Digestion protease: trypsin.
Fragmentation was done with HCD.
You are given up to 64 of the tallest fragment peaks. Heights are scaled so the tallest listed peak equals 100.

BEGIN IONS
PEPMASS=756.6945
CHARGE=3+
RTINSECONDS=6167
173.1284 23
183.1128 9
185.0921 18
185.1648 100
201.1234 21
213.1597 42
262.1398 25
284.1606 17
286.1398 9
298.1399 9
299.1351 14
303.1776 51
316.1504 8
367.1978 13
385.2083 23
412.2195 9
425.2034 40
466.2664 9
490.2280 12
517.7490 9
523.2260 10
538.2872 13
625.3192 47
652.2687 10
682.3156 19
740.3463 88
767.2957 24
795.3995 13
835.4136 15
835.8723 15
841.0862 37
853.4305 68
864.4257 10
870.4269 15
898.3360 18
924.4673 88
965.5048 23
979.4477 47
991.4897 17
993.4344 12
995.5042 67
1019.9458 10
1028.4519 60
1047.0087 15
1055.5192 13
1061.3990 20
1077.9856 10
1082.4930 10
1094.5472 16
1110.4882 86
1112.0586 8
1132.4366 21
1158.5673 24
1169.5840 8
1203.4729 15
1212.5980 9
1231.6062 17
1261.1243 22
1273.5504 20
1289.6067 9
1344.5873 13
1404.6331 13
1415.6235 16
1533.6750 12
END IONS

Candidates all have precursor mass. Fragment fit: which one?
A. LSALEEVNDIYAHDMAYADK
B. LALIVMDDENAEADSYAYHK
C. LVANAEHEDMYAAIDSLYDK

Answer: C

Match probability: 90%
Ions assigned: 262.1398 is y2, 425.2034 is y3, 538.2872 is y4, 625.3192 is y5, 740.3463 is y6, 853.4305 is y7, 924.4673 is y8, 995.5042 is y9, 1158.5673 is y10, 1289.6067 is y11, 1404.6331 is y12, 1533.6750 is y13, 835.8723 is y14++, 1028.4519 is y18++, 1077.9856 is y19++, 213.1597 is b2, 864.4257 is b8, 979.4477 is b9, 490.2280 is b9++, 1110.4882 is b10, 1273.5504 is b11, 1344.5873 is b12, 1415.6235 is b13, 835.4136 is y7-H2O, 1019.9458 is y18-NH3++, 185.1648 is a2, 1082.4930 is a10, 173.1284 is internal SL-CO, 183.1128 is internal SL-H2O, 201.1234 is internal SL, 298.1399 is internal IDS-H2O, 316.1504 is internal IDS